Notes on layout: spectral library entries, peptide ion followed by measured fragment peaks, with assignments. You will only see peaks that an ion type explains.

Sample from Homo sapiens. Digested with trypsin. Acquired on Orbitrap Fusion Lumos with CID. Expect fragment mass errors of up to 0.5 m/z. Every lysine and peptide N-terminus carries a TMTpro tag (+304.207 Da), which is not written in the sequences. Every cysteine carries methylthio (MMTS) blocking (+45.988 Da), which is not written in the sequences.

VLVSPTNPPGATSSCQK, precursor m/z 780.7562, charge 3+
BEGIN PEAKS
451.35 : 220 y1
452.37 : 30 y1+i
562.36 : 33 y2-NH3
579.37 : 88 y2
616.44 : 110 b3
617.43 : 46 b3+i
654.29 : 87 y10-H2O(2+)
663.51 : 999 y10(2+)
669.48 : 199 b11(2+)
703.49 : 154 b4
704.58 : 57 b4+i
720.18 : 84 b12(2+) or y11(2+)
728.36 : 93 y3
754.72 : 84 b13-H2O(2+)
763.42 : 69 b13(2+)
815.42 : 118 y4
816.44 : 43 y4+i
819.69 : 107 y13(2+)
863.10 : 47 y14(2+)
901.53 : 85 b6
902.48 : 100 y5
1003.41 : 88 y6
1004.43 : 37 y6+i
1015.56 : 660 b7
1016.58 : 410 b7+i
1228.59 : 54 y9
1325.57 : 53 y10
1326.66 : 45 y10+i
END PEAKS
Assignment confidence: near certain

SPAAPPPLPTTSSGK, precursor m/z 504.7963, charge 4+
BEGIN PEAKS
298.32 : 95 y3(2+)
392.26 : 52 b1
451.29 : 309 y1
491.41 : 460 y7(2+)
508.32 : 339 y2
509.32 : 90 y2+i
560.36 : 260 b3
561.29 : 64 b3+i
595.38 : 136 y3
631.38 : 999 b4
632.29 : 184 b4+i
644.97 : 288 y10(2+)
684.43 : 140 y11-H2O(2+)
693.41 : 337 y11(2+)
END PEAKS
Assignment confidence: near certain